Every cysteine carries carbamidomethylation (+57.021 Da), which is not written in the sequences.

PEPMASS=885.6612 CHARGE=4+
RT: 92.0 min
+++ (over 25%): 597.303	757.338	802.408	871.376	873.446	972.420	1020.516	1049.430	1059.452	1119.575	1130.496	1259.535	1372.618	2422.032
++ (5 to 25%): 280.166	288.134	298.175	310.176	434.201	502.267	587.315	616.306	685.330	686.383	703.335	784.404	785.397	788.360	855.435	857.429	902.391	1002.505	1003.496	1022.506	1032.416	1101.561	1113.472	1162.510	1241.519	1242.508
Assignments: 310.176 (y2 +YK); 597.303 (y4 +PW[Trp->Kynurenin]); 757.338 (y5 +C); 871.376 (y6 +N); 972.420 (y7 +T); 1059.452 (y8 +S); 1130.496 (y9 +A); 1259.535 (y10 +E); 1372.618 (y11 +L); 1162.510 (y20^2); 434.201 (b4); 703.335 (b7 +PAT); 802.408 (b8 +V); 873.446 (b9 +A); 1020.516 (b10 +F); 1119.575 (b11 +V); 1113.472 (y9-17); 1241.519 (y10-18); 1242.508 (y10-17); 685.330 (b7-18); 784.404 (b8-18); 855.435 (b9-18); 1002.505 (b10-18); 1003.496 (b10-17); 1101.561 (b11-18); 280.166 (internal-PIS-18); 288.134 (internal-PW[Trp->Kynurenin]); 298.175 (internal-PIS); 502.267 (internal-PISGF); 587.315 (internal-PATVAF); 616.306 (internal-PISGFN)
Proposed sequence: VGYNPATVAFVPISGFNGDNM[Oxidation]LEASTNCPW[Trp->Kynurenin]YK, 85%
Mods: oxidation on M21 and oxidation to kynurenine on W30
Elemental formula: C158H231N39O50S2
Calculated monoisotopic mass: 3538.6173 Da
Precursor mass error: -0.5 ppm
Matched intensity: 86%
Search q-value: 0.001
Protein's organism: Sordaria macrospora
Observed mass: 3538.616 Da
Order not shown by the fragments: V1-N4, P5-T7, I13-M21, P29-W30, Y31-K32

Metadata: The sample was prepared from Sordaria macrospora. The sample: strain: R19027 (wild type); genotype: wild type; genome: PRJNA391581; material: mycelium; time: 7 days; medium: BMM liquid medium; method: trypsin digestion, pH 8. Protease used: trypsin.